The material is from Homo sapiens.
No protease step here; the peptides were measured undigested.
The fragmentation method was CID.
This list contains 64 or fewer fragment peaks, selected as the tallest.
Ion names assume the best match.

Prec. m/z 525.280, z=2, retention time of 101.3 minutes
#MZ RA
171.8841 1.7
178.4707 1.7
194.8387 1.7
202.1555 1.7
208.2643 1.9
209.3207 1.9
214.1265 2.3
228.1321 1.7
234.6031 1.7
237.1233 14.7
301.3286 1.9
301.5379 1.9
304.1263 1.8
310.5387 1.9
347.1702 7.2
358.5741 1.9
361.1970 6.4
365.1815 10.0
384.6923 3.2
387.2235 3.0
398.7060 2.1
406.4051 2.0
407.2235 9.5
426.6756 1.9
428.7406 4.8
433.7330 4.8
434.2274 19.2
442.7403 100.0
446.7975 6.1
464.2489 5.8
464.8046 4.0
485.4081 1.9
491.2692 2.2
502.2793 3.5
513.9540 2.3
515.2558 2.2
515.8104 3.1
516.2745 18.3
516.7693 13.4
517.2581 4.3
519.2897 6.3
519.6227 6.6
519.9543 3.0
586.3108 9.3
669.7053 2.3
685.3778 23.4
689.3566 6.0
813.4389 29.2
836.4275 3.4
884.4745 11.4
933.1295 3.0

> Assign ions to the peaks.
237.1233  y2 +AF
365.1815  y3 +Q
464.2489  y4 +V
689.3566  y6 +PQ
836.4275  y7 +F
214.1265  b2 +GR
361.1970  b3 +F
586.3108  b5 +PQ
685.3778  b6 +V
813.4389  b7 +Q
407.2235  b7^2
884.4745  b8 +A
442.7403  b8^2
347.1702  y3-H2O
398.7060  b7-NH3^2
433.7330  b8-H2O^2
434.2274  b8-NH3^2
516.2745  precursor-H2O^2
516.7693  precursor-NH3^2
228.1321  QV internal

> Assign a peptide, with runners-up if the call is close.
GRFPQVQAF (confidence 0.99)

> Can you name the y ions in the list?
y2, y3, y4, y6 and y7.

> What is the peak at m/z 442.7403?
For m/z 442.7403, the assignment is b8^2: the first 8 residues (GRFPQVQA), charge 2+.